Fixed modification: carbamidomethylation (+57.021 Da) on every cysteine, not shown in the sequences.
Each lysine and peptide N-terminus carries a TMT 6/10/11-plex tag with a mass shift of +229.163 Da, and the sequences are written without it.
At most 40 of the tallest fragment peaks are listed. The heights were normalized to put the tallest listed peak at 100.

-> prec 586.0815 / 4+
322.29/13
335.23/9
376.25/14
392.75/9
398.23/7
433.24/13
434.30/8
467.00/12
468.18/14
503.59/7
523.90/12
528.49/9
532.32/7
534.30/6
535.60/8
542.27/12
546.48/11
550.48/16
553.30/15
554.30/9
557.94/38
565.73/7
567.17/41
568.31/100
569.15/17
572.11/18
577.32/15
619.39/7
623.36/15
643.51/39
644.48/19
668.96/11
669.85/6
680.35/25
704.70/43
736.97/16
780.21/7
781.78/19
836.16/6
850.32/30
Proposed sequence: ARPDDEVGPAVAPGHPLGK, probability 99%
PTMs: only the fixed ones
Formula: C98[13C]8H171N27[15N]2O30
Calculated mass: 2340.2956 Da
Precursor mass error: +0.6 ppm
Matched intensity: 45%
Bonds covered: 10 of 18
Taxon: Mus musculus
Precursor neutral mass: 2340.297 Da
Stretches of unproven order: A1-D4, D5-G8, P9-A10, P13-G14
Interpreted peaks: 322.29 y4++, 335.23 b4++, 376.25 y1+, 392.75 b5++ or y10+++, 433.24 y2+, 503.59 y8++, 535.60 b8++, 546.48 y3+, 553.30 y9++, 567.17 b15+++, 619.39 b10++, 643.51 y4+, 644.48 y4+ isotope, 668.96 b11++, 704.70 b12++, 781.78 b14++, 850.32 b15++

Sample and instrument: Organism(s): Mus musculus. Sample details: strain: NIH3T3; material: cell lysate; extract: biotinylated 20(S)-hydroxycholesterol probe pulldown; method: TMT6plex labelling, real-time search. Digestion protease: trypsin. The peptide ions were fragmented by CID. Fragment tolerance: 0.5 m/z.